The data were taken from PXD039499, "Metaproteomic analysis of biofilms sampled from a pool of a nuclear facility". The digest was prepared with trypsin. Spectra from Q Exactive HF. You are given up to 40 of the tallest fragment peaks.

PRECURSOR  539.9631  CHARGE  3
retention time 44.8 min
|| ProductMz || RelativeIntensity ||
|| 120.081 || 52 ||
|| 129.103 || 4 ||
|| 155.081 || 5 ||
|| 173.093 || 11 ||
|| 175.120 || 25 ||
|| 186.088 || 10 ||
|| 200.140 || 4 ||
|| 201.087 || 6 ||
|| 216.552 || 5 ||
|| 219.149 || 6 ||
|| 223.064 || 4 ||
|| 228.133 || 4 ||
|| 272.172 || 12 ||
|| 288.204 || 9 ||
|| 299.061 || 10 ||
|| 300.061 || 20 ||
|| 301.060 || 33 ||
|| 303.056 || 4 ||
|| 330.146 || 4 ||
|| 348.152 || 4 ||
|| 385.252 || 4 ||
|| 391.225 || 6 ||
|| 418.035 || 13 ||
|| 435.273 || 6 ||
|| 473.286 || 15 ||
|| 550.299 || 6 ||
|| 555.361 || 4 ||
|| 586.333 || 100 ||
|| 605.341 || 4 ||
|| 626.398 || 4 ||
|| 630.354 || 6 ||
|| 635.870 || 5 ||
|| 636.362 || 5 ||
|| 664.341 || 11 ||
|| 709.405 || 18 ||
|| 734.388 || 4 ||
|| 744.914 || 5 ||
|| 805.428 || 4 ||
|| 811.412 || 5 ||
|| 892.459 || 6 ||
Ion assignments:
y1 +R	175.120
y5	605.341
y8++ +ALR	473.286
y10++ +PE	586.333
y11++ +V	635.870
y12++ +F	709.405
y13++ +A	744.914
b2 +EA	201.087
b3 +F	348.152
b3-H2O	330.146
a2	173.093
immonium F	120.081
Top candidate: EAFVPEALRPVAYR (0.99)
Modifications: none | Calculated monoisotopic mass: 1616.8675 Da | Precursor error: -0.0 ppm | Explained intensity: 54% | Cleavages seen: 7 of 13 | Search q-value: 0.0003 | Measured neutral mass: 1616.867 Da | Order taken from the database: P5-E6, A7-R9, P10-Y13